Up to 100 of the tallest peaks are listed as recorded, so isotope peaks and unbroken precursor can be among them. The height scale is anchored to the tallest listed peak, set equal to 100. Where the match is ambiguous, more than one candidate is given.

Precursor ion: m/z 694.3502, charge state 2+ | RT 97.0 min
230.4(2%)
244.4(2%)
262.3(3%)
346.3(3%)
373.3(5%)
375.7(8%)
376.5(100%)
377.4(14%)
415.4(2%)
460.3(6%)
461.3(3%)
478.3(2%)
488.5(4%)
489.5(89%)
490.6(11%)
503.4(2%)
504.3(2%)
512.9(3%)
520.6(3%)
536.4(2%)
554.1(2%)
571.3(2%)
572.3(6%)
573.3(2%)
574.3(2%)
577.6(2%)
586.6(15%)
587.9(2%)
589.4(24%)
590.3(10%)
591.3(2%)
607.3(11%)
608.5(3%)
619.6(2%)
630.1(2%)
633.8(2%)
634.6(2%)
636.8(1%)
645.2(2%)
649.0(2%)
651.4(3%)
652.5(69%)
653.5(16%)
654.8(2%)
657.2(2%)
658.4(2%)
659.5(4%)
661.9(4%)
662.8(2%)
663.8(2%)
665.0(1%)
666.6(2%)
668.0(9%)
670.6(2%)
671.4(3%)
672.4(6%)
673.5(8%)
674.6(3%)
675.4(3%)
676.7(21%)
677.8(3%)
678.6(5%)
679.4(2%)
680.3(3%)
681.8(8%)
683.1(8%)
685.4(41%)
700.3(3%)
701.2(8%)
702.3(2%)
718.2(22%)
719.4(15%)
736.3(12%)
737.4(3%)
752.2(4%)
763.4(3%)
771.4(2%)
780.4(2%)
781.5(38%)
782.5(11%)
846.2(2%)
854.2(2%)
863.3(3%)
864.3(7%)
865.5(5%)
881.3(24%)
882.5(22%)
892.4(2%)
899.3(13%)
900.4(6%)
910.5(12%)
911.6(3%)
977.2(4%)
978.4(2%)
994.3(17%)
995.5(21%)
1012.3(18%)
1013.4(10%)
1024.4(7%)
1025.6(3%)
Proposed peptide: ESFNEEYLK(+229.16)
Confidence: 99%
Elemental formula: C60[13C]4H95N12[15N]O21
Theoretical neutral mass: 1386.6870 Da
Matched intensity: 65%
Backbone bonds with an ion: 7 of 8
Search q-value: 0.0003
Protein: Acid sphingomyelinase-like phosphodiesterase 3b (Smpdl3b, P58242)
Protein positions: 253-261
Taxon: Mus musculus
Order not shown by the fragments: E1-S2
Assignments:
ion	m/z
y1	376.5
y2	489.5
y3	652.5
precursor-H2O 2+	685.4
y4	781.5
b5-H2O	589.4
b7-H2O	881.3
b6-H2O	718.2
b8	1012.3
y3 iso1	653.5
y7 2+	586.6
y1 iso1	377.4
b7	899.3
y5	910.5
b6	736.3
y4 iso1	782.5
y2 iso1	490.6
b5	607.3
b8 iso1	1013.4
b5-H2O iso1	590.3
b7 iso1	900.4
y5 iso1	911.6
y4-H2O	763.4
b6 iso1	737.4
y6 2+	512.9
b4	478.3

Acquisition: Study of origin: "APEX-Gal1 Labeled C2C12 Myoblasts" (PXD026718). The analysed material came from Mus musculus. Sample details: strain: C2C12; material: myoblast cells; treatment: APEX-galectin-1 proximity labeling; extract: streptavidin enrichment of biotinylated proteins. The sample was digested using trypsin. Instrument: Orbitrap Fusion (fragmentation by CID). The fragment scans are low resolution (about ±0.5 m/z).